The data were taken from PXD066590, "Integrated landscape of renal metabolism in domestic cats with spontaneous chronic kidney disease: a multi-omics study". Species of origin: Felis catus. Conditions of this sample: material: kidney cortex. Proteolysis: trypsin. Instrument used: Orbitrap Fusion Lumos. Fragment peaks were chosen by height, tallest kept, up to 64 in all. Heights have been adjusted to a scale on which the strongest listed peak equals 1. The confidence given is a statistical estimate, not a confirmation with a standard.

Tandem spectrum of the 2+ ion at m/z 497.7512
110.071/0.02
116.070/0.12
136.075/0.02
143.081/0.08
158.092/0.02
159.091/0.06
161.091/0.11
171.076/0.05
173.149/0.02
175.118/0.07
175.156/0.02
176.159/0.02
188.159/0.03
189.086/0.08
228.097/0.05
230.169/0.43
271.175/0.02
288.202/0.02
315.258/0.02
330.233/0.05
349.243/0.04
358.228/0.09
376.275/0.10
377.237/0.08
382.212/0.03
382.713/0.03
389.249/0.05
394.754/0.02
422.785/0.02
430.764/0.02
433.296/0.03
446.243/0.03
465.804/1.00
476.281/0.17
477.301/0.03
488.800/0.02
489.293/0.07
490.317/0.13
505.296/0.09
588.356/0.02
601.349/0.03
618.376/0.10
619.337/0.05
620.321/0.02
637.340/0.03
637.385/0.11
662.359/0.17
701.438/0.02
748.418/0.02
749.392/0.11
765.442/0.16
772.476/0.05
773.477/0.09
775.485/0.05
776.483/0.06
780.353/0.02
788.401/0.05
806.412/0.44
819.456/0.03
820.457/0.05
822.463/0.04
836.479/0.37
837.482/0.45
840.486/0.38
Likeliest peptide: STGSWSTLR
Confidence: 99%
PTMs: none; Formula: C42H67N13O15; Calculated monoisotopic mass: 993.4880 Da; Error: -0.1 ppm; Bond coverage: 7 of 8; From protein: Complement factor B (CFB, A0ABI7YSR0); Species: Felis catus; Measured neutral mass: 993.488 Da
Fragment matches:
110.071/0.02 unknown
116.070/0.12 unknown
136.075/0.02 unknown
143.081/0.08 unknown
158.092/0.02 y1-NH3+
159.091/0.06 W immonium
161.091/0.11 a2+
171.076/0.05 b2-H2O+
173.149/0.02 unknown
175.118/0.07 y1+
175.156/0.02 unknown
176.159/0.02 unknown
188.159/0.03 unknown
189.086/0.08 b2+
228.097/0.05 b3-H2O+
230.169/0.43 unknown
271.175/0.02 y2-NH3+
288.202/0.02 y2+
315.258/0.02 unknown
330.233/0.05 unknown
349.243/0.04 unknown
358.228/0.09 unknown
376.275/0.10 unknown
377.237/0.08 unknown
382.212/0.03 unknown
382.713/0.03 unknown
389.249/0.05 y3+
394.754/0.02 unknown
422.785/0.02 unknown
430.764/0.02 unknown
433.296/0.03 unknown
446.243/0.03 unknown
465.804/1.00 unknown
476.281/0.17 y4+
477.301/0.03 unknown
488.800/0.02 unknown
489.293/0.07 unknown
490.317/0.13 unknown
505.296/0.09 unknown
588.356/0.02 unknown
601.349/0.03 unknown
618.376/0.10 unknown
619.337/0.05 unknown
620.321/0.02 unknown
637.340/0.03 unknown
637.385/0.11 unknown
662.359/0.17 y5+
701.438/0.02 unknown
748.418/0.02 unknown
749.392/0.11 y6+
765.442/0.16 unknown
772.476/0.05 unknown
773.477/0.09 unknown
775.485/0.05 unknown
776.483/0.06 unknown
780.353/0.02 unknown
788.401/0.05 y7-H2O+
806.412/0.44 y7+
819.456/0.03 unknown
820.457/0.05 unknown
822.463/0.04 unknown
836.479/0.37 unknown
837.482/0.45 unknown
840.486/0.38 unknown